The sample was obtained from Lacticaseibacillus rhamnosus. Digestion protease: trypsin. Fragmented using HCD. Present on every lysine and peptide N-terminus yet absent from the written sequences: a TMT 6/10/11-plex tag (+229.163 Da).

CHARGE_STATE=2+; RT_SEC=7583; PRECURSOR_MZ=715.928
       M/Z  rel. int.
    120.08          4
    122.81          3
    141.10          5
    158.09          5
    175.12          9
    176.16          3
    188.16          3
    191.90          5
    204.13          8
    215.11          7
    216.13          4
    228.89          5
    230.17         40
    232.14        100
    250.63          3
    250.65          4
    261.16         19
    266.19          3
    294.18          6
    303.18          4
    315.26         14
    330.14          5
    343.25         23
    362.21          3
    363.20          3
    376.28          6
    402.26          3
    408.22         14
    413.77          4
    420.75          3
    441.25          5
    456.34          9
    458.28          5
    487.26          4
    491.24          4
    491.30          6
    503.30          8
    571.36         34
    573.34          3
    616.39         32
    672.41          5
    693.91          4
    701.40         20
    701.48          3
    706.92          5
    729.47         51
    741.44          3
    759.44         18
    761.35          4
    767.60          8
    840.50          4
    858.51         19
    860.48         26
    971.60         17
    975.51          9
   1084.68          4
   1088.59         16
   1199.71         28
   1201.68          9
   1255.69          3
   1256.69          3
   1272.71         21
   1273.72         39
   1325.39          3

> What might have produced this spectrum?
LLDTSVIIDGR (99%)

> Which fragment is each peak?
mz,ion
175.12,y(1)
232.14,y(2)
573.34,y(5)
860.48,y(8)
975.51,y(9)
1088.59,y(10)
343.25,b(1)
456.34,b(2)
571.36,b(3)
672.41,b(4)
759.44,b(5)
858.51,b(6)
971.60,b(7)
1084.68,b(8)
1199.71,b(9)
158.09,y(1)-NH3
215.11,y(2)-NH3
330.14,y(3)-NH3
741.44,b(5)-H2O
840.50,b(6)-H2O
315.26,a(1)
706.92,prec-H2O^2
230.17,intact tag

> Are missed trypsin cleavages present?
No, none.

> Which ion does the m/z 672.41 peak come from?
mz=672.41; ion=b(4); description=the first 4 residues (LLDT), charge 1+

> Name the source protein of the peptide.
PIN/TRAM domain-containing protein (BWR10_11195, A0A0D6U697), residues 169 to 179.

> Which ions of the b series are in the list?
b1, b2, b3, b4, b5, b6, b7, b8 and b9.